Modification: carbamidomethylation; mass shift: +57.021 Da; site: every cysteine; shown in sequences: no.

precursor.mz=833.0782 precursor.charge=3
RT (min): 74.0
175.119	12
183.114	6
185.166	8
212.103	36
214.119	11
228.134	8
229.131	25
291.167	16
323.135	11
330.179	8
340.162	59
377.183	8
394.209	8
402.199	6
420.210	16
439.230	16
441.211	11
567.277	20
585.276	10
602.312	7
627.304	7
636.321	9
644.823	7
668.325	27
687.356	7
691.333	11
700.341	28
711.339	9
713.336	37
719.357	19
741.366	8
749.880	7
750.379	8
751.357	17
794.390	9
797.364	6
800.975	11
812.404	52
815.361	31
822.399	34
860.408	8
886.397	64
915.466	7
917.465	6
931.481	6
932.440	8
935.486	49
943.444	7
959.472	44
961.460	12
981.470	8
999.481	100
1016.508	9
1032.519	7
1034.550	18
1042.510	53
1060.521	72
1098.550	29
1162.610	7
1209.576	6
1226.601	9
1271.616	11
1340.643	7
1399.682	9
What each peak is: 212.103 internal PN; 214.119 b2; 228.134 internal QV; 291.167 y3; 340.162 internal PNQ; 402.199 y4-H2O; 420.210 y4; 439.230 internal PNQV; 441.211 internal TPNQ; 567.277 y5; 585.276 b5; 627.304 b11-H2O(2+); 668.325 y6; 687.356 y13-CH4SO(2+); 691.333 b12-H2O(2+); 700.341 b12(2+); 713.336 b6; 719.357 y13(2+); 741.366 b13-NH3(2+); 749.880 b13(2+); 750.379 b13(2+)+i; 751.357 y7-CH4SO; 794.390 b7-H2O; 812.404 b7; 815.361 y7; 822.399 y8-CH4SO; 886.397 y8; 931.481 a8; 935.486 y9-CH4SO; 959.472 b8; 981.470 y9-H2O; 999.481 y9; 1016.508 y18-H2O(2+); 1034.550 y10-CH4SO; 1042.510 b9-H2O; 1060.521 b9; 1098.550 y10; 1162.610 y11-CH4SO; 1209.576 y11-NH3; 1226.601 y11; 1271.616 b11; 1340.643 y12; 1399.682 b12
Assignment: VNFSHQVFTPNQVLAM(ox)TFEGSK
Conf.: secure
Close rivals: nothing close
Modified residues: oxidation on M16; Calculated monoisotopic mass: 2496.2107 Da; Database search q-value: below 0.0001; Protein's organism: Ectocarpus siliculosus; Observed mass: 2496.213 Da

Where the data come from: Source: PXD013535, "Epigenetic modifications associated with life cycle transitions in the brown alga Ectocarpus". Sample species: Ectocarpus siliculosus. Conditions of this sample: strain: Ec32; material: histones from isolated nuclei; extract: acid-extracted histones, SDS-PAGE gel band, protease digest. Proteolysis was carried out with trypsin. For these measurements the instrument was Q Exactive HF-X and fragmentation was done by HCD.